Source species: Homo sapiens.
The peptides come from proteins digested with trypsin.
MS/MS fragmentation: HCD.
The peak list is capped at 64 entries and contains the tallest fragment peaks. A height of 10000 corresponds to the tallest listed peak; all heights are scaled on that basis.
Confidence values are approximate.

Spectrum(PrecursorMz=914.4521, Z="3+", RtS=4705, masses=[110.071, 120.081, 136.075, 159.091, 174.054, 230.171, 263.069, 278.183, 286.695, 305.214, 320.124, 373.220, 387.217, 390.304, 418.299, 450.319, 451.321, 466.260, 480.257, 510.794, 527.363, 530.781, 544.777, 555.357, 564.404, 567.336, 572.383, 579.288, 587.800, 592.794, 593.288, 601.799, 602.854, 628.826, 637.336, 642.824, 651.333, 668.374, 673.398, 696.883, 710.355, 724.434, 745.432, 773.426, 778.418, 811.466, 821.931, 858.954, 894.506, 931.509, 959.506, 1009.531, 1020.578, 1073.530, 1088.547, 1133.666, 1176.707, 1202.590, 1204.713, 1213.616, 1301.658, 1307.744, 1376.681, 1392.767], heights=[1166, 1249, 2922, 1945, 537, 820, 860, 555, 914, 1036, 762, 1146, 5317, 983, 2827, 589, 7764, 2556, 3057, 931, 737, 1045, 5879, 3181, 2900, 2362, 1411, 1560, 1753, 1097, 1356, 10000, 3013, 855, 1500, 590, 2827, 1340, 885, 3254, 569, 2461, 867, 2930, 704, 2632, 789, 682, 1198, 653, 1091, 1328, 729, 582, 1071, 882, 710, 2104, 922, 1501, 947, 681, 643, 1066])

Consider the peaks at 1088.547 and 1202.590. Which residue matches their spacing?
The gap is 114.043, which matches asparagine (N), residue mass 114.043.

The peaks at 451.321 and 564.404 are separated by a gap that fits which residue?
They sit 113.083 apart, and that matches leucine or isoleucine (L/I) (residue mass 113.084).

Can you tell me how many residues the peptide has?
Number of residues: 16.

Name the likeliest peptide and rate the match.
* (tmtpro)-IHW(diox)WENVYGFDM(ox)SC(cam)IK(tmtpro) (prob. 90%)

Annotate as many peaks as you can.
110.071 = Imm-H, 120.081 = Imm-F, 136.075 = Imm-Y, 159.091 = Imm-W, 263.069 = int. DM(ox), 278.183 = b2++, 305.214 = cleaved tag, 320.124 = int. GFD, 387.217 = b3++, 390.304 = a1, 418.299 = b1, 451.321 = y1, 480.257 = b4++, 527.363 = a2, 544.777 = b5++, 555.357 = b2, 564.404 = y2, 592.794 = b6-H2O++, 593.288 = b6-NH3++, 601.799 = b6++, 642.824 = b7-NH3++, 651.333 = b7++, 724.434 = y3, 745.432 = a3, 773.426 = b3, 811.466 = y4, 894.506 = y5-CH4SO, 931.509 = a4, 959.506 = b4, 1009.531 = y6-CH4SO, 1073.530 = y6, 1088.547 = b5, 1202.590 = b6, 1213.616 = y8-CH4SO, 1301.658 = b7, 1376.681 = y9-CH4SO